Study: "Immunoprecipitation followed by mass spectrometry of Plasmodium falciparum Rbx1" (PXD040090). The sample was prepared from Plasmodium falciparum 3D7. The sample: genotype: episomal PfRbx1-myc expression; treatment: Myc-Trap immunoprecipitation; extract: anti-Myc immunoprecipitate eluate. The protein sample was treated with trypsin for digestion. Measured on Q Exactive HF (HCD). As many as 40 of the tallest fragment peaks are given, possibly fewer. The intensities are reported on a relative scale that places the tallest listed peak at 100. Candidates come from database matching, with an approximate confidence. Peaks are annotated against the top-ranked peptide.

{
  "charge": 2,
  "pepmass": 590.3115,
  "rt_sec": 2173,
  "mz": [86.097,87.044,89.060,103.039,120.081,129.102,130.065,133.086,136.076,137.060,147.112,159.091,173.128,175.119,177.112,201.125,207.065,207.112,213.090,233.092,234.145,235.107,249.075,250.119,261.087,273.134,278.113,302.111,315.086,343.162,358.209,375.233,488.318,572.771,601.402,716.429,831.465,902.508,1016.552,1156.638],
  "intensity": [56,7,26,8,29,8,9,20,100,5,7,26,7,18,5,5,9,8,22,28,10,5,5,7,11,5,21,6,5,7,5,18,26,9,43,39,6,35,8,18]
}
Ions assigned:
175.119: y1 +R
375.233: y3 +SI
488.318: y4 +L
601.402: y5 +I
716.429: y6 +D
902.508: y7 +W
1016.552: y8 +N
278.113: b2 +YN
358.209: y3-NH3
261.087: b2-NH3
250.119: a2
173.128: internal-LS-CO
201.125: internal-LS
302.111: internal-WD
86.097: imm. L/I
136.076: imm. Y
159.091: imm. W
Peptide candidates:
1. YNWDILSIR - 99%
PTMs: none
Molecular formula: C55H82N14O15
Precursor error: +0.0 ppm
Taxon: Plasmodium falciparum